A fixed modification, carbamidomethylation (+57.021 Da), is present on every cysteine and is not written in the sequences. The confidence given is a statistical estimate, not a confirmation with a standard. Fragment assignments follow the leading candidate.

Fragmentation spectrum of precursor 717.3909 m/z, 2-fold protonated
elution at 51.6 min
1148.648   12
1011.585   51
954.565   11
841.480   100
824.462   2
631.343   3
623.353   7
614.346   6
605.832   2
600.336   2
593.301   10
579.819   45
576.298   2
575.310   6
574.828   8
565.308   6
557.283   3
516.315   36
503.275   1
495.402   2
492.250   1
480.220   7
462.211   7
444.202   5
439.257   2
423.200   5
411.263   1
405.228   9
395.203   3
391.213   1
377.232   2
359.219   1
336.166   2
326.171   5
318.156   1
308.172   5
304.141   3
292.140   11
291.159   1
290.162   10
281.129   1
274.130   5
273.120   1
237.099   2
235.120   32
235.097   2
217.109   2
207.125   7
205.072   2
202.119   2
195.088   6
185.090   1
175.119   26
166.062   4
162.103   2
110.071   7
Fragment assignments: 175.119 y1, 516.315 y4, 631.343 y5, 841.480 y7, 954.565 y8, 1011.585 y9, 1148.648 y10, 574.828 y10++, 623.353 y11++, 423.200 b4, 480.220 b5, 593.301 b6, 273.120 y2-NH3, 824.462 y7-NH3, 614.346 y11-H2O++, 462.211 b5-H2O, 395.203 a4, 565.308 a6, 195.088 HG internal, 207.125 PH-CO internal, 235.120 PH internal, 292.140 PHG internal, 308.172 HGI internal, 326.171 PLD internal, 405.228 PHGI internal, 439.257 IPLD internal, 110.071 imm(H)
Proposed sequence: TSPHGIPLDLLDR
Match confidence: confident, 99%
Modified residues: none
Precursor error: -0.1 ppm
Explained intensity: 77%
Residues whose order the peaks leave open: T1-S2, P7-L8, L10-D12

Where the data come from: Species: Homo sapiens. MS2 fragmentation method: HCD.